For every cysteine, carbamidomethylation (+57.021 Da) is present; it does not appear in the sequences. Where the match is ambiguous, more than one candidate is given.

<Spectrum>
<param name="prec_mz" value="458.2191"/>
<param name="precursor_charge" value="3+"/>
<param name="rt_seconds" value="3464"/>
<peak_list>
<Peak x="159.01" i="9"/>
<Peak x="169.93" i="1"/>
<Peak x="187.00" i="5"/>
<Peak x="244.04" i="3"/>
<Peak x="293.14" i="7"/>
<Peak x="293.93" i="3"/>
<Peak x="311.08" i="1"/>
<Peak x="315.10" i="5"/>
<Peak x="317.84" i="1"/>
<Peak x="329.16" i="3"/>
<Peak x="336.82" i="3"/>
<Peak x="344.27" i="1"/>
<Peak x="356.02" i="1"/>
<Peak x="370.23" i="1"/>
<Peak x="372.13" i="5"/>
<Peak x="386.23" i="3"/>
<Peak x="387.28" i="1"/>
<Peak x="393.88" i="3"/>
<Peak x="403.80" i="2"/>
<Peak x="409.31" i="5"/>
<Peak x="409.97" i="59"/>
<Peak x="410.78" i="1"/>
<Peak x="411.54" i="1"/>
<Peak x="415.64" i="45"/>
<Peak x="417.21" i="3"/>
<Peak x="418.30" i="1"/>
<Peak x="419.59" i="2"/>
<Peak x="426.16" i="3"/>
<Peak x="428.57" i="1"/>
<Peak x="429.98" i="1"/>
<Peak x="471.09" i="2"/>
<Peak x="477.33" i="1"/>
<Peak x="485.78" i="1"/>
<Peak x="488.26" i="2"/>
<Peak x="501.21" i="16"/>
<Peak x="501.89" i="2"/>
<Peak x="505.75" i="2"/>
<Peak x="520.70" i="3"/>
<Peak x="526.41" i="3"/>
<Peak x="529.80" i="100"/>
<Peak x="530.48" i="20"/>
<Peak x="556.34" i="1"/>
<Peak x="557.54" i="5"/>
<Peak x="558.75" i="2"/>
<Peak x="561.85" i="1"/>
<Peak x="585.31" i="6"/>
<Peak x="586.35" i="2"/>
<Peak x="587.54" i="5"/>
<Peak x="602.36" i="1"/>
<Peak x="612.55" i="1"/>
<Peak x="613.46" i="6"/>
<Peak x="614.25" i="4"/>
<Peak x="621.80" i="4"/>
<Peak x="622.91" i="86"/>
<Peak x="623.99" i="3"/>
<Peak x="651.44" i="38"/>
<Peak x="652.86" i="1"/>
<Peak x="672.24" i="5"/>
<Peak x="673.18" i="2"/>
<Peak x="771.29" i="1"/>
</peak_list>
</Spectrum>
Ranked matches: {"AGWGVMVSHRSGE": "99%"}
Molecular formula: C58H89N19O18S
Calculated mass: 1371.6354 Da
Error: +0.1 ppm
Cleavages seen: 7 of 12
Labelled peaks: 585.31 y5, 672.24 y6, 336.82 y6^2, 501.21 y9^2, 529.80 y10^2, 622.91 y11^2, 415.64 y11^3, 651.44 y12^2, 315.10 b3, 372.13 b4, 613.46 b12^2, 187.00 y2-18, 159.01 imm(W), 586.35 y5 13C, 673.18 y6 13C

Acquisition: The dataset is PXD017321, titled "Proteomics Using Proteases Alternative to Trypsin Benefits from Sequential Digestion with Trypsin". Taxonomy: Schizosaccharomyces pombe OY26. Recorded for this sample: strain: oy26; material: whole cell lysate; extract: in-gel digest with GluC. The peptides result from digestion with Glu-C. Instrument: LTQ Orbitrap Elite (fragmentation by CID). Fragment m/z values are accurate only to about 0.5.